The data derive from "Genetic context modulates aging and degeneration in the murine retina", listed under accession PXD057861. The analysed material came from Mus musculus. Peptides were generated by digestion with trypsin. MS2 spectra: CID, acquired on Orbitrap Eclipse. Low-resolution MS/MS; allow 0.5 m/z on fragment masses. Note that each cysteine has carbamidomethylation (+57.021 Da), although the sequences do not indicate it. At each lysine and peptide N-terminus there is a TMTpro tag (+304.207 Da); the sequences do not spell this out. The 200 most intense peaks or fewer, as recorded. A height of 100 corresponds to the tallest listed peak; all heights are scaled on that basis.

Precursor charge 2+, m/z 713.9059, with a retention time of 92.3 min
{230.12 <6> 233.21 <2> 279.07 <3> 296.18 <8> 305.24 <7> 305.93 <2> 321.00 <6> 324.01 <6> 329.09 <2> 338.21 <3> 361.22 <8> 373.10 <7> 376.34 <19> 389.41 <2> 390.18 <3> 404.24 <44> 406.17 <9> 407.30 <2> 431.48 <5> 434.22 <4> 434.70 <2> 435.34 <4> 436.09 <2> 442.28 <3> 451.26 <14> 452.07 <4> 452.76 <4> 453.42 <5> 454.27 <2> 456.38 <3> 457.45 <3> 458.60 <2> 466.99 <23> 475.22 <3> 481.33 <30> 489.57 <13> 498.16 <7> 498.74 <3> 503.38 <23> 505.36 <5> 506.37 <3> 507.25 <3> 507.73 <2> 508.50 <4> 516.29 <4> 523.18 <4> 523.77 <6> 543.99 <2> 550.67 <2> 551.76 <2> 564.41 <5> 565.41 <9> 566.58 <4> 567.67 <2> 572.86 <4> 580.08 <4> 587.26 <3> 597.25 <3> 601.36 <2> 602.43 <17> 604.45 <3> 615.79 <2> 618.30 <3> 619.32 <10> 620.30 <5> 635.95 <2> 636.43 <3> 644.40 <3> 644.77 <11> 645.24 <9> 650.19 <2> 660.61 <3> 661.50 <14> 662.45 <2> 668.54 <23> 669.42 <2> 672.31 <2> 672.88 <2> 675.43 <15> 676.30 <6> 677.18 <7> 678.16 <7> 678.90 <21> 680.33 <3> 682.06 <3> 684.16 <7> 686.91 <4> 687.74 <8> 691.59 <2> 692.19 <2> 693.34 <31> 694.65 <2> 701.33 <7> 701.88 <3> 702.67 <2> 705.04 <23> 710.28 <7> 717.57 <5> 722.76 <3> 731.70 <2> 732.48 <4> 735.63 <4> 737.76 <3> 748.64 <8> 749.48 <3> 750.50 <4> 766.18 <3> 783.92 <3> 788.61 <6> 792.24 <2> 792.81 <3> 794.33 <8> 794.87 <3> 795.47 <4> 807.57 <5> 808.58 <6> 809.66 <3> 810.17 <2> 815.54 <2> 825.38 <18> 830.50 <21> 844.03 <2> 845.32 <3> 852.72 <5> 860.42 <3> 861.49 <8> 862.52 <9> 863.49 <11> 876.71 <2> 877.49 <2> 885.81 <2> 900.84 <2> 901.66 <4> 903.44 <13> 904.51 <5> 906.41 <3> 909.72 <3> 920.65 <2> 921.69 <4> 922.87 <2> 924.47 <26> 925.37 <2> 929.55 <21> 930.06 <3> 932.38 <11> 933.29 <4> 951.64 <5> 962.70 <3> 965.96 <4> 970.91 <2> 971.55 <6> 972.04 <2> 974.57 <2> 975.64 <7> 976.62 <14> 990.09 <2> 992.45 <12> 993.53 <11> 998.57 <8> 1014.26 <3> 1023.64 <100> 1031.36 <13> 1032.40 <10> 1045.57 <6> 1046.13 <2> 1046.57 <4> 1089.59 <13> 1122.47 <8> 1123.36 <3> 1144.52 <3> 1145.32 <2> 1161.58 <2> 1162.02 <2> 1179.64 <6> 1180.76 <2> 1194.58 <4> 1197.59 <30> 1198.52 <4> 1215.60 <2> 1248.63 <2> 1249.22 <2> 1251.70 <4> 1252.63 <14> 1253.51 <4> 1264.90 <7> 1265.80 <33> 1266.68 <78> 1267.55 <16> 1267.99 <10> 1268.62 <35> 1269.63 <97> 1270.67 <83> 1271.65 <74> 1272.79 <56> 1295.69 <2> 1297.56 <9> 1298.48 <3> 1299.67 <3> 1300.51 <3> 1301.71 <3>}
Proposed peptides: {"VVVDLVCYR": "99%"}
Molecular formula: C58[13C]7H108N14[15N]2O17S | Calculated mass: 1425.7975 Da | Precursor mass error: -0.2 ppm | Intensity explained: 22%
Ions assigned: 338.21 [y2], 498.16 [y3], 597.25 [y4], 825.38 [y6], 924.47 [y7], 1023.64 [y8], 404.24 [b1], 503.38 [b2], 602.43 [b3], 830.50 [b5], 929.55 [b6], 1089.59 [b7], 1252.63 [b8], 693.34 [y5-NH3], 906.41 [y7-H2O], 376.34 [a1], 705.04 [prec-H2O++], 925.37 [y7 isotope], 1253.51 [b8 isotope]